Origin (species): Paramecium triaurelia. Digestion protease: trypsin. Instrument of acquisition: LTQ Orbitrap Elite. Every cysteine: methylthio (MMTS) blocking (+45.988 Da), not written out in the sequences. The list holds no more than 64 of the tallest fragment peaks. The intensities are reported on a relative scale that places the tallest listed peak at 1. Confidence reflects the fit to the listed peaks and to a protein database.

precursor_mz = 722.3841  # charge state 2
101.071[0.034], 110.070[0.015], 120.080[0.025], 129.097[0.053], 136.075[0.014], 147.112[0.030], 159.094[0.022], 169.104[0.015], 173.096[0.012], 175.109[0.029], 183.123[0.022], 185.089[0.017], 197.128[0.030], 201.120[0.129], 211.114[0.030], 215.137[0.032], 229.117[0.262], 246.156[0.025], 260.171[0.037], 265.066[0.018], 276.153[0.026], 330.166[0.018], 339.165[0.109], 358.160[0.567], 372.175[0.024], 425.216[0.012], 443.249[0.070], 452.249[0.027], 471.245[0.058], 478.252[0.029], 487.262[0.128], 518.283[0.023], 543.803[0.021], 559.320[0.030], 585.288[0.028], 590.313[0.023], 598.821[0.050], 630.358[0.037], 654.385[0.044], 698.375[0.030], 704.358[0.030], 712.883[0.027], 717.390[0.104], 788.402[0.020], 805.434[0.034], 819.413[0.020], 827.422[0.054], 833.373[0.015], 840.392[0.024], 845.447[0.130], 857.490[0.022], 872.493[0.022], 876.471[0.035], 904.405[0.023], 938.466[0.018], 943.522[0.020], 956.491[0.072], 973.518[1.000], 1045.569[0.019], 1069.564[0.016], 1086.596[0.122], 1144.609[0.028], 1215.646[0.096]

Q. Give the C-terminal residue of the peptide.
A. K = lysine.

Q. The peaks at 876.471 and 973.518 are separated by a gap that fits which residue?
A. Peak-to-peak difference 97.047; matches proline (P), residue mass 97.053.

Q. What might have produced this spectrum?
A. VEEIPATSVELEK
Est. probability: 0.99

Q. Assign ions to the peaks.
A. y1 at 147.112, y2 at 276.153, y4 at 518.283, y7 at 805.434, y8 at 876.471, y9 at 973.518, y9++ at 487.262, y10 at 1086.596, y10++ at 543.803, y11 at 1215.646, b2 at 229.117, b3 at 358.160, b4 at 471.245, b8 at 827.422, y7-NH3 at 788.402, y9-NH3 at 956.491, y9-H2O++ at 478.252, y10-NH3 at 1069.564, a2 at 201.120, a3 at 330.166, a4 at 443.249, internal EEI at 372.175, internal PATSVE at 585.288

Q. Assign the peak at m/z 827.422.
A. Assignment for m/z 827.422: b8, i.e. the first 8 residues (VEEIPATS), charge 1+.

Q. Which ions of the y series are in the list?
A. y1, y2, y4, y7, y8, y9, y10 and y11.

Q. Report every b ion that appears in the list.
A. b2, b3, b4 and b8.

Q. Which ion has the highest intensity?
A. Ion y9 is the peak at m/z 973.518: the last 9 residues (PATSVELEK), charge 1+.